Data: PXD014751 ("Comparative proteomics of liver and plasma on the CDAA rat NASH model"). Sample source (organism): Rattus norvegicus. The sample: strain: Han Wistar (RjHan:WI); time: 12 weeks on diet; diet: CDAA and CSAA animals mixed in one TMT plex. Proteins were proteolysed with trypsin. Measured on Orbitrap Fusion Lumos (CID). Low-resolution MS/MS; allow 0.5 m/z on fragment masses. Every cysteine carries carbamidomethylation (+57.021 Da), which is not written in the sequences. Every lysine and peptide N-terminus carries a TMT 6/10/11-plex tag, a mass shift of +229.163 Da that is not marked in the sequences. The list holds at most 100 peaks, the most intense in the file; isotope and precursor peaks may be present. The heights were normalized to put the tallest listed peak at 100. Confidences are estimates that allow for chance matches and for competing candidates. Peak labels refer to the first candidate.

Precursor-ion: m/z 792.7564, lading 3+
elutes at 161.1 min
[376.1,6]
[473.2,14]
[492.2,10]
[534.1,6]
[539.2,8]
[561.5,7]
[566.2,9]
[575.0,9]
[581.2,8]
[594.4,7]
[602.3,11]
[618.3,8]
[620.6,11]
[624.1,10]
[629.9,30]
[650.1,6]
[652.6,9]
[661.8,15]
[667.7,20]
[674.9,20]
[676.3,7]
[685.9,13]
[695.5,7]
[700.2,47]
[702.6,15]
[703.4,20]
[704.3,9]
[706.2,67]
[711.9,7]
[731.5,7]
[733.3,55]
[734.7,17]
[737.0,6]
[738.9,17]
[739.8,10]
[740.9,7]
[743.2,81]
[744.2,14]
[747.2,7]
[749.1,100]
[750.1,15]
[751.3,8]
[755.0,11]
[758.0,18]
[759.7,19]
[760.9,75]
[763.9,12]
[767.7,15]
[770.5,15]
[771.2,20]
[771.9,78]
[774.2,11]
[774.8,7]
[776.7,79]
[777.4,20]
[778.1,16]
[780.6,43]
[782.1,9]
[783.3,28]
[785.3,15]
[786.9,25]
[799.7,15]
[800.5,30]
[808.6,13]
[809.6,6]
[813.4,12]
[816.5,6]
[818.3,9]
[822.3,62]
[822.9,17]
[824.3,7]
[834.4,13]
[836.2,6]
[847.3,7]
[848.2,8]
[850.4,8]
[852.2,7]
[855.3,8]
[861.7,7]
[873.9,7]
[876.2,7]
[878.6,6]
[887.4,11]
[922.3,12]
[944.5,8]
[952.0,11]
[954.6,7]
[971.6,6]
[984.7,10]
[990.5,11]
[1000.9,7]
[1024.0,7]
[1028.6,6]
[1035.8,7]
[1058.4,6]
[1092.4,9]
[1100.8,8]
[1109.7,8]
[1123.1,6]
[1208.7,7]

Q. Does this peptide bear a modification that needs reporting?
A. None.

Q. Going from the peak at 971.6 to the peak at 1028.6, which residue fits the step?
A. Gap: 57.0 | Match: glycine (G) | Residue mass: 57.0

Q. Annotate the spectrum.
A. 376.1 is y3 +DEL, 733.3 is y6 +PFL, 834.4 is y7 +T, 971.6 is y8 +H, 1028.6 is y9 +G, 700.2 is y13++, 561.5 is b7++, 674.9 is b9++ +NL, 703.4 is b10++ +G, 771.9 is b11++ +H, 822.3 is b12++ +T, 944.5 is b14++ +PF, 706.2 is b16+++ +LD, 1123.1 is b17++ +E, 749.1 is b17+++, 816.5 is y7-H2O, 618.3 is b8++ or y5-H2O

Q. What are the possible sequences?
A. KSMTASGNLGHTPFLDEL - 99%